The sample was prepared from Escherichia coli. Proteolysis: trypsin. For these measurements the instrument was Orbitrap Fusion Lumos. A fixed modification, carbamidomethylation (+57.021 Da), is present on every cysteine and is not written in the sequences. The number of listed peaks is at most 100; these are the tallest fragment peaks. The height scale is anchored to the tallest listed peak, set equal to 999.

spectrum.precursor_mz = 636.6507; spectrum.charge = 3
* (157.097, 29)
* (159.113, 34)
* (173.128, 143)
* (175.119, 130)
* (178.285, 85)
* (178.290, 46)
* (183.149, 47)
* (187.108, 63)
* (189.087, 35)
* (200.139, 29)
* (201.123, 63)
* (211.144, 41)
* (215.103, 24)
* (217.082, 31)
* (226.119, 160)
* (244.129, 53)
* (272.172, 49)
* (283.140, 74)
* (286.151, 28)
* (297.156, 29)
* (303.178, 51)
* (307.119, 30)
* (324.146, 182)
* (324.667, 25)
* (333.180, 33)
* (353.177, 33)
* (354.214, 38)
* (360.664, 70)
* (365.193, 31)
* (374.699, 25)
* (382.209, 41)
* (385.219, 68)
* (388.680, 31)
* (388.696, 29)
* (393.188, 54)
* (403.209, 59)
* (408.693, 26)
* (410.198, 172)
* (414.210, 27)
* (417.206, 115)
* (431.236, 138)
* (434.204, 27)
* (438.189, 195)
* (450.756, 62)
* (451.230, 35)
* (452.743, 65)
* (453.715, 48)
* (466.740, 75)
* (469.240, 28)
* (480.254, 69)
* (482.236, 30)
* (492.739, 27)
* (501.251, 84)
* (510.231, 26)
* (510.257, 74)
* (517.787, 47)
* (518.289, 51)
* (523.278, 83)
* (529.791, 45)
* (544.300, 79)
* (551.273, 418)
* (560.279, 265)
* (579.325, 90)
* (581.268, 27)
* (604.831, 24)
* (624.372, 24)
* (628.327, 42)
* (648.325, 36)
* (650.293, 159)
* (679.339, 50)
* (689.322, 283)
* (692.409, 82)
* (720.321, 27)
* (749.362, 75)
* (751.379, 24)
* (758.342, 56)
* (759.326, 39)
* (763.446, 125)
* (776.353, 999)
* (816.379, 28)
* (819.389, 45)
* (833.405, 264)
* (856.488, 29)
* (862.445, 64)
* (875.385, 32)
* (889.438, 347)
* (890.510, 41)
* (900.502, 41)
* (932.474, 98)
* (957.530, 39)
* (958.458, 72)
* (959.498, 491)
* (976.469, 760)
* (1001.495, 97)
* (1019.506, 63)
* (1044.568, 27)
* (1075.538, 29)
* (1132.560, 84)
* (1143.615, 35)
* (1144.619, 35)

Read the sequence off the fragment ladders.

Precursor m/z = 636.6507, charge = 3+, neutral mass = 1906.930 Da.

Beginning at water plus a proton (19.018), read the y ions from the C-terminus:
y1 175.119: +156.101 = R
y2 303.178: +128.059 = Q
y3 431.236: +128.058 = Q
y4 560.279: +129.043 = E
y5 689.322: +129.043 = E
y6 776.353: +87.031 = S
y7 889.438: +113.085 = L/I
y8 976.469: +87.031 = S
y9 1075.538: +99.069 = V
y10 1132.560: +57.022 = G
Last y ion to MH+: 775.38 = residues not identified by this step

b fragments, read from the N-terminus, starting with one proton (1.007):
b2 324.146: +323.139 = perhaps H + W (order unknown)
b3 438.189: +114.043 = N
b4 551.273: +113.084 = L/I
b5 648.325: +97.052 = P
b7 833.405: +185.080 = perhaps A + N, or G + Q (order unknown)
b8 932.474: +99.069 = V
b9 1019.506: +87.032 = S

Between the cleavages of b 648.325 and y 1132.560, by the precursor mass: 128.06 = Q

Result: [gap 323.139]NLPQGVSLSEEQQR, incomplete where a mass is shown. Any L could be I.

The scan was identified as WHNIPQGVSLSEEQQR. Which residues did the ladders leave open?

- WH: calculated 323.138, observed 323.139
Peptide mass: 1906.929 Da (calculated).

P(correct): 0.99
Assigned peaks: 776.35 is y6, 976.47 is y8, 551.27 is b4, 889.44 is y7, 689.32 is y5, 560.28 is y4, 833.41 is b7, 438.19 is b3, 324.15 is b2, 226.12 is int(PQ), 173.13 is int(SL-CO), 431.24 is y3, 175.12 is y1, 417.21 is b7++, 932.47 is b8, 1001.50 is b9-H2O, 501.25 is b9-H2O++, 1132.56 is y10, 523.28 is a4, 466.74 is b8++, 283.14 is int(PQG), 510.26 is b9++, 958.46 is y8-H2O, 1019.51 is b9, 201.12 is int(SL), 187.11 is int(VS), 758.34 is y6-H2O, 244.13 is int(GVS), 303.18 is y2, 679.34 is y12++, 183.15 is int(IP-CO), 382.21 is int(PQGV), 211.14 is int(IP), 759.33 is y6-NH3, 648.33 is b5, 189.09 is int(SE-CO), 159.11 is int(VS-CO), 388.68 is y6++, 217.08 is int(SE), 365.19 is int(HNI), 157.10 is int(GV), 1075.54 is y9, 388.70 is b6++, 469.24 is int(PQGVS), 286.15 is y2-NH3, 816.38 is b7-NH3, 414.21 is y3-NH3, 408.69 is b7-NH3++, 324.67 is b5++